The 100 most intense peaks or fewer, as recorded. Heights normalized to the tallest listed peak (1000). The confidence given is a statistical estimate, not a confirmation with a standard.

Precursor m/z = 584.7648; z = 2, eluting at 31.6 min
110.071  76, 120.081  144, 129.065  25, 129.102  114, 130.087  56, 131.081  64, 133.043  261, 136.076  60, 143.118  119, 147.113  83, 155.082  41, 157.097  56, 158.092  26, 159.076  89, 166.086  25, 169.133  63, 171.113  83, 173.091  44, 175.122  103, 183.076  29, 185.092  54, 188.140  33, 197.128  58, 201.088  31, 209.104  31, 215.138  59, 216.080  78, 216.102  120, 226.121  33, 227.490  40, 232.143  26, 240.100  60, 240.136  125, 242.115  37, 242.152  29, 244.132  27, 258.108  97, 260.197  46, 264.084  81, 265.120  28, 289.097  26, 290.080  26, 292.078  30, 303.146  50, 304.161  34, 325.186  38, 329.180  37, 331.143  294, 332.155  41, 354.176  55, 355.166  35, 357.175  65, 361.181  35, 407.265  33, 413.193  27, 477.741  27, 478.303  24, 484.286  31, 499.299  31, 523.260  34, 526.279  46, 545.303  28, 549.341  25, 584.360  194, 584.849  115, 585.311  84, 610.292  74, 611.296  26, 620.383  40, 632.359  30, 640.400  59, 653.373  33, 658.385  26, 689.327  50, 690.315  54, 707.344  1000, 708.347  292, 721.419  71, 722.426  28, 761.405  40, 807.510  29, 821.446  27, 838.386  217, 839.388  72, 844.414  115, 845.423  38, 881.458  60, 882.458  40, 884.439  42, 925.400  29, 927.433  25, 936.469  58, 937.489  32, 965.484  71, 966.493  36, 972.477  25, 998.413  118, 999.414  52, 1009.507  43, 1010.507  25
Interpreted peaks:
523.260: y5
610.292: y6
707.344: y7
354.176: y7(2+)
838.386: y8
998.413: y9
171.113: b2
331.143: b3
158.092: y1-17
690.315: y7-17
143.118: a2
303.146: a3
120.081: imm(F)
133.043: imm(C(cam))
611.296: y6 iso1
708.347: y7 iso1
839.388: y8 iso1
999.414: y9 iso1
Top candidate: GLC[+57.0215]MPSGGFSR
How sure: 99%
PTMs: carbamidomethylation on C3 | Theoretical neutral mass: 1167.5165 Da | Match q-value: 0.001 | Protein match: IF rod domain-containing protein (KRT42, A0A3Q1LSG0) | Protein positions: 19-29 | Taxon: Bos taurus | Observed mass: 1167.515 Da | Order not shown by the fragments: G1-L2, G7-R11
Probably co-isolated: SAGAC[+57.0215]TAAAFLK, 2+, precursor 584.30. Ions: y1 147.113, b2 159.076, y2 260.197, y3 407.265, y4 478.303, y5 549.341, y7 721.419, y8 881.458, y10 1009.507

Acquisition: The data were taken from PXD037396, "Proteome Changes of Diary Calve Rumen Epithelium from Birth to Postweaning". Organism of origin: Bos taurus. Experimental condition: strain: Holstein; material: rumen epithelium. The protein sample was treated with trypsin for digestion. For these measurements the instrument was Q Exactive HF and fragmentation was done by HCD.